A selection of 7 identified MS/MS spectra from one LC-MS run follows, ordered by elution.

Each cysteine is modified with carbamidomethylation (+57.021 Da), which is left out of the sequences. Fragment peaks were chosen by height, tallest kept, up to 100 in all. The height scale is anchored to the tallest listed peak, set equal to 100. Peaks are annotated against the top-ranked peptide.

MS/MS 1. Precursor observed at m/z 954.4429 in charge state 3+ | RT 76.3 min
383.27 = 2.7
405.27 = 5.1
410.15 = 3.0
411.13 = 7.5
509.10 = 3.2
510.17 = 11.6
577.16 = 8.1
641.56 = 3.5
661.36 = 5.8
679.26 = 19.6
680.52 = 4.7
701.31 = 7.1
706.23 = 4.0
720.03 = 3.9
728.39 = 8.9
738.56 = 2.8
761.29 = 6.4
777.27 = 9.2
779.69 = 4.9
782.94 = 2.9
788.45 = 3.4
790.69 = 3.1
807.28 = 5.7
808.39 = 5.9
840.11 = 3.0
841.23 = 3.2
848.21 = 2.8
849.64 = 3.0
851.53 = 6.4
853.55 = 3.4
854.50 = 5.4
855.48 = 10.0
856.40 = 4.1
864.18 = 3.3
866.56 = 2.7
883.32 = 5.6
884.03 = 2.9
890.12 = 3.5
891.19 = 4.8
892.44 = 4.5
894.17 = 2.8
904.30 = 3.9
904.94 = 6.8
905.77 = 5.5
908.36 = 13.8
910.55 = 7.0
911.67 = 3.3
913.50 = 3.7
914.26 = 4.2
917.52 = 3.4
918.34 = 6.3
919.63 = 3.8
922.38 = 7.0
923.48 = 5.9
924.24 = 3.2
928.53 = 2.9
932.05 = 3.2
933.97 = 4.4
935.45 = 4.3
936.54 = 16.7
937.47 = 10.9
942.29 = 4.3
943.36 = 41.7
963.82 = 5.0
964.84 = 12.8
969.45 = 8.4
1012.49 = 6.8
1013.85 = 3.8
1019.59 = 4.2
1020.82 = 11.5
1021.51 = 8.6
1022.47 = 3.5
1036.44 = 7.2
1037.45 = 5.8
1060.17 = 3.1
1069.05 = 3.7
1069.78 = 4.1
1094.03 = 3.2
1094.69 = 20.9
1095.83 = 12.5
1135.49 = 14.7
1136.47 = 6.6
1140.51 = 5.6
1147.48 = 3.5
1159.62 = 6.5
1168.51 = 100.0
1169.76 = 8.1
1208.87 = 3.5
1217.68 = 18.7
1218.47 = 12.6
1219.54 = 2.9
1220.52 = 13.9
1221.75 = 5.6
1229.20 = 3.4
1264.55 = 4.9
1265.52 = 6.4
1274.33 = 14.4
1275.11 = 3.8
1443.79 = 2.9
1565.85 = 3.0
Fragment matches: 405.27 -> y3 +TER, 577.16 -> y5 +GD, 706.23 -> y6 +E, 807.28 -> y7 +T, 908.36 -> y8 +T, 1036.44 -> y9 +Q, 1135.49 -> y10 +V, 1264.55 -> y11 +E, 701.31 -> y12 2+ +H, 782.94 -> y13 2+ +Y, 851.53 -> y14 2+ +H, 1020.82 -> y17 2+ +NPQ, 1094.69 -> y18 2+ +F, 1168.51 -> y19 2+ +F, 1217.68 -> y20 2+ +V, 1274.33 -> y21 2+ +L, 935.45 -> b8, 913.50 -> b15 2+, 410.15 -> b4-H2O, 510.17 -> b5-NH3, 1220.52 -> b21-NH3 2+ or b21-H2O 2+, 1037.45 -> y9 isotope, 1136.47 -> y10 isotope
Best hit: QGELVFFNPQHYHEVQTTEGDTER
Certainty: 0.98

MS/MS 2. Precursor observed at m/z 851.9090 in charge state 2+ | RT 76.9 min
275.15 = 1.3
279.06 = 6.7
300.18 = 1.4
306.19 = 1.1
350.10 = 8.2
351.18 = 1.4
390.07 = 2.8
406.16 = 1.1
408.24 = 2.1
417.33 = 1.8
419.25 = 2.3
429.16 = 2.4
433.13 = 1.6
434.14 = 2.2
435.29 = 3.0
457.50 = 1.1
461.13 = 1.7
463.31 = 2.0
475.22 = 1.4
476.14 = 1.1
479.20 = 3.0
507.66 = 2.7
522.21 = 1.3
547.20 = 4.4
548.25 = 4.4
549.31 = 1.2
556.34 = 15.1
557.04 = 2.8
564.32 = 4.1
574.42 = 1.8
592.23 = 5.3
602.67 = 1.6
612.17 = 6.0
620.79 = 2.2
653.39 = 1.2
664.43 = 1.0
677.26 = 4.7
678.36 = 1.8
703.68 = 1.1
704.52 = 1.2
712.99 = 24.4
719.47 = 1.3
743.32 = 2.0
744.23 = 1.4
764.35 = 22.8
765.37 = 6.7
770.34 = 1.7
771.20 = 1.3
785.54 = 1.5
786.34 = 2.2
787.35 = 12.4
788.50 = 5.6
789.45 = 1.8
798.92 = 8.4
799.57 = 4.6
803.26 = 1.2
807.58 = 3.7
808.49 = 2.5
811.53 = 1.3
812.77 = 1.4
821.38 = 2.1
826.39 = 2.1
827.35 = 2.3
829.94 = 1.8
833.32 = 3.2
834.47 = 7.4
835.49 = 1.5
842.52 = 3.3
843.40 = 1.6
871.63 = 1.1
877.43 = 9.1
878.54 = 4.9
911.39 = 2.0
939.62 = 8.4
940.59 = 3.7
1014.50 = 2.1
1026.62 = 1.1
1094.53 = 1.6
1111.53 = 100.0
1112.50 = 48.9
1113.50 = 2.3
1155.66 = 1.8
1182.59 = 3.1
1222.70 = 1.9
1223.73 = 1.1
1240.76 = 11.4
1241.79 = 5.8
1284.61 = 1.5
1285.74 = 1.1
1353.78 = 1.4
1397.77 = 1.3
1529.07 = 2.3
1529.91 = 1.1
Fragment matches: 419.25 -> y3 +IMR, 548.25 -> y4 +E, 677.26 -> y5 +E, 764.35 -> y6 +S, 877.43 -> y7 +I, 1014.50 -> y8 +H, 507.66 -> y8 2+, 1111.53 -> y9 +P, 556.34 -> y9 2+, 1240.76 -> y10 +E, 620.79 -> y10 2+, 712.99 -> y12 2+ +AL, 279.06 -> b2 +YD, 350.10 -> b3 +A, 592.23 -> b5 +LE, 826.39 -> b7 +PH, 939.62 -> b8 +I, 547.20 -> y9-H2O 2+, 435.29 -> a4, 564.32 -> a5, 351.18 -> b3 isotope, 549.31 -> y4 isotope, 678.36 -> y5 isotope, 765.37 -> y6 isotope, 878.54 -> y7 isotope, 940.59 -> b8 isotope, 1112.50 -> y9 isotope, 1241.79 -> y10 isotope
Best hit: YDALEPHISEEIMR
Certainty: 0.99

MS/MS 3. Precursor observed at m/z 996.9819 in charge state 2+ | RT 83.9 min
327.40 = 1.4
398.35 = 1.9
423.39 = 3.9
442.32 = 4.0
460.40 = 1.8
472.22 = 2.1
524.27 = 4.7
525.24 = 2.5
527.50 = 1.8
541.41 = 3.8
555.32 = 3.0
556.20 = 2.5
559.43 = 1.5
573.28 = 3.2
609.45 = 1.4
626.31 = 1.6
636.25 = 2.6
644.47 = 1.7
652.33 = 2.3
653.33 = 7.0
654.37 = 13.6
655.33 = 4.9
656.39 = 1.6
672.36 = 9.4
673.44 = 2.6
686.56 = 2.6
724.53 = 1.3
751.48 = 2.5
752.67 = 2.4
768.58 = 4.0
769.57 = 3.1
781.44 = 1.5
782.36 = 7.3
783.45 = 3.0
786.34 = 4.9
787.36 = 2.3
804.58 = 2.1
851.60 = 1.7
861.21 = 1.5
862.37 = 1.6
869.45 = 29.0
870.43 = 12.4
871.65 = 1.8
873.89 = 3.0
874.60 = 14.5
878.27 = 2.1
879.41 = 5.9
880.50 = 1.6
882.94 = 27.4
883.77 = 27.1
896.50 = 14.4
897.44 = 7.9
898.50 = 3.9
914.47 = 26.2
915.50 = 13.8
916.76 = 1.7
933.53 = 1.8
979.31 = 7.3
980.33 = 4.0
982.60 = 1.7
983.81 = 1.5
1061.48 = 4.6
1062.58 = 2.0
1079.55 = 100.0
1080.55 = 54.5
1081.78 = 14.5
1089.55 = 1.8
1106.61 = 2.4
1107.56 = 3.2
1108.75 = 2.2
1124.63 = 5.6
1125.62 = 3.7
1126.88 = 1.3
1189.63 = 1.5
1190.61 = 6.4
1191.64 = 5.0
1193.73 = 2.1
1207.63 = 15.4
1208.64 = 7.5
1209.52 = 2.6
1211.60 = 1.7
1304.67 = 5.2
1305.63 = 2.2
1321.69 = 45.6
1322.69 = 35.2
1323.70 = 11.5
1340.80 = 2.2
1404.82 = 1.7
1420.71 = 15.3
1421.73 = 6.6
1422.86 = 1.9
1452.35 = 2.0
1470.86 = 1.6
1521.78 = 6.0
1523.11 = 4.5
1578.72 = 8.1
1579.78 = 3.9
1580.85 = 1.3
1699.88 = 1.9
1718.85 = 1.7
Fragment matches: 423.39 -> y3 +FEK, 524.27 -> y4 +T, 653.33 -> y5 +E, 782.36 -> y6 +E, 869.45 -> y7 +S, 1079.55 -> y9 +PI, 1207.63 -> y10 +Q, 1321.69 -> y11 +N, 1420.71 -> y12 +V, 1521.78 -> y13 +T, 1578.72 -> y14 +G, 882.94 -> y15 2+ +W, 472.22 -> b4, 573.28 -> b5 +T, 672.36 -> b6 +V, 786.34 -> b7 +N, 914.47 -> b8 +Q, 1124.63 -> b10 +PI, 1211.60 -> b11 +S, 1340.80 -> b12 +E, 636.25 -> y5-NH3, 1061.48 -> y9-H2O, 1190.61 -> y10-NH3, 1304.67 -> y11-NH3, 555.32 -> b5-H2O, 654.37 -> b6-H2O, 896.50 -> b8-H2O, 1106.61 -> b10-H2O, 1107.56 -> b10-NH3, 1193.73 -> b11-H2O, 673.44 -> b6 isotope, 783.45 -> y6 isotope, 787.36 -> b7 isotope, 870.43 -> y7 isotope, 915.50 -> b8 isotope, 1080.55 -> y9 isotope, 1108.75 -> b10-NH3 isotope, 1125.62 -> b10 isotope, 1191.64 -> y10-NH3 isotope, 1208.64 -> y10 isotope, 1305.63 -> y11-NH3 isotope, 1322.69 -> y11 isotope, 1421.73 -> y12 isotope, 1579.78 -> y14 isotope
Best hit: IDWGTVNQPISEETFEK
Certainty: 0.99

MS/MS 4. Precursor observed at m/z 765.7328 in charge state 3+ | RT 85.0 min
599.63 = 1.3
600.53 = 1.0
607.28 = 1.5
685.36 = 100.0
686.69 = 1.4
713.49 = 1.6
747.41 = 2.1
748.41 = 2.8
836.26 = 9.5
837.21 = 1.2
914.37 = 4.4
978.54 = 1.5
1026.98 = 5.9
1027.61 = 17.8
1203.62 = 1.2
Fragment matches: 836.26 -> y14 2+, 914.37 -> y16 2+ +GV, 1026.98 -> y18 2+ +PE, 685.36 -> y18 3+
Best hit: EIPEGVNMVQAPEIWKEGIR
Certainty: 0.90

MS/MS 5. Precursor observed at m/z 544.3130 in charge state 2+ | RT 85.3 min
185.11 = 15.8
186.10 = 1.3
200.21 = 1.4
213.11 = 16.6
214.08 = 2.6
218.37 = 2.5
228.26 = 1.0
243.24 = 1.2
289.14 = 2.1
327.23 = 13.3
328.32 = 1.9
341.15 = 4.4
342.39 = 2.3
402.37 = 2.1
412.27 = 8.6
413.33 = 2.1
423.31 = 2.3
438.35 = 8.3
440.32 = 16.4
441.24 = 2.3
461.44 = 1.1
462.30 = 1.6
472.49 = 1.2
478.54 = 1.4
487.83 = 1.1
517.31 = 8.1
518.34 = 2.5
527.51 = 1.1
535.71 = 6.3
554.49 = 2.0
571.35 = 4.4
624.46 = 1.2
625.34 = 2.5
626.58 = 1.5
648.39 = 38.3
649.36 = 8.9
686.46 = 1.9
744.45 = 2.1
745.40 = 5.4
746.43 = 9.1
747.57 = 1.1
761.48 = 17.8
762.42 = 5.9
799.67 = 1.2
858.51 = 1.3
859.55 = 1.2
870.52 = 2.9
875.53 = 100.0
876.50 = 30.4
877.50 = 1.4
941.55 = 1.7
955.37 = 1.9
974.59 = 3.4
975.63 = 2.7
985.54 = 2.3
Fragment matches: 218.37 -> y2 +AK, 289.14 -> y3 +A, 402.37 -> y4 +L, 517.31 -> y5 +D, 648.39 -> y6 +M, 761.48 -> y7 +I, 875.53 -> y8 +N, 438.35 -> y8 2+, 974.59 -> y9 +V, 213.11 -> b2 +IV, 327.23 -> b3 +N, 440.32 -> b4 +I, 571.35 -> b5 +M, 870.52 -> b8 +DLA, 941.55 -> b9 +A, 744.45 -> y7-NH3, 423.31 -> b4-NH3, 185.11 -> a2, 412.27 -> a4, 441.24 -> b4 isotope, 518.34 -> y5 isotope, 649.36 -> y6 isotope, 762.42 -> y7 isotope, 876.50 -> y8 isotope
Best hit: IVNIMDLAAK
Certainty: 0.99

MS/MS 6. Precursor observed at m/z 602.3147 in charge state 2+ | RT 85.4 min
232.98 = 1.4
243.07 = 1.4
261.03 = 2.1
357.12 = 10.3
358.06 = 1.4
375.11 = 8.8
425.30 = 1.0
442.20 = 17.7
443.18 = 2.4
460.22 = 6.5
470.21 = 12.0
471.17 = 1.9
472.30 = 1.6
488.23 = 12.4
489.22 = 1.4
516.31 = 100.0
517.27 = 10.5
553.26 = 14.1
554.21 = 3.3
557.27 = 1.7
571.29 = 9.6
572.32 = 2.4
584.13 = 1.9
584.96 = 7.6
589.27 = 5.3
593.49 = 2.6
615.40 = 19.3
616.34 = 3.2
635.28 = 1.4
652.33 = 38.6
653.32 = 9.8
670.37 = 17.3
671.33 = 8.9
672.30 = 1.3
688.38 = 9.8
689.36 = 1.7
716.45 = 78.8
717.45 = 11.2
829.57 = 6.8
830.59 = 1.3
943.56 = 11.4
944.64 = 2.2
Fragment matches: 516.31 -> y4, 615.40 -> y5 +V, 716.45 -> y6 +T, 829.57 -> y7 +I, 943.56 -> y8 +N, 261.03 -> b2 +EM, 375.11 -> b3 +N, 488.23 -> b4 +I, 589.27 -> b5 +T, 688.38 -> b6 +V, 243.07 -> b2-H2O, 357.12 -> b3-H2O, 470.21 -> b4-H2O, 571.29 -> b5-H2O, 670.37 -> b6-H2O, 460.22 -> a4, 593.49 -> p-H2O 2+, 489.22 -> b4 isotope, 517.27 -> y4 isotope, 616.34 -> y5 isotope, 689.36 -> b6 isotope, 717.45 -> y6 isotope, 830.59 -> y7 isotope, 944.64 -> y8 isotope
Best hit: EMNITVPMLR
Certainty: 0.99

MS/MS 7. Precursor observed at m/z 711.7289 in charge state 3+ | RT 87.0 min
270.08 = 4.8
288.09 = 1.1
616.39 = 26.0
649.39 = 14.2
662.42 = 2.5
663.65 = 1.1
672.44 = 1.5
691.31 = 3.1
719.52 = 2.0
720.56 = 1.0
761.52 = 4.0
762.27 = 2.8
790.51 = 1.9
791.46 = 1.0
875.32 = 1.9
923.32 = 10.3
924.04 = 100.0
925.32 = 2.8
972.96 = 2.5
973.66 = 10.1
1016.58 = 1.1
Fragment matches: 662.42 -> y6, 790.51 -> y8 +AG, 761.52 -> y15 2+, 923.32 -> y18 2+ +PNI, 616.39 -> y18 3+, 972.96 -> y19 2+ +V, 649.39 -> y19 3+, 1016.58 -> b10, 270.08 -> b3-H2O, 791.46 -> y8 isotope
Best hit: TSVPNIYAIGDIVAGPPLAHK
Certainty: 0.90

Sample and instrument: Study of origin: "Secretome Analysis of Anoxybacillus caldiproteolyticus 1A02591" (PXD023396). The material is from Thermaerobacillus caldiproteolyticus. Sample conditions: strain: 1A02591; material: culture supernatant (secretome); medium: casein medium (0.3% casein, 0.2% yeast extract, artificial seawater, pH 7.5); time: 12 h growth at 55°C; extract: TCA/acetone precipitated proteins, trypsin digest; genome: JAEILW000000000. The digest was prepared with trypsin. How were the spectra acquired? On LTQ Orbitrap Elite, using CID. MS2 resolution: low (0.5 m/z tolerance).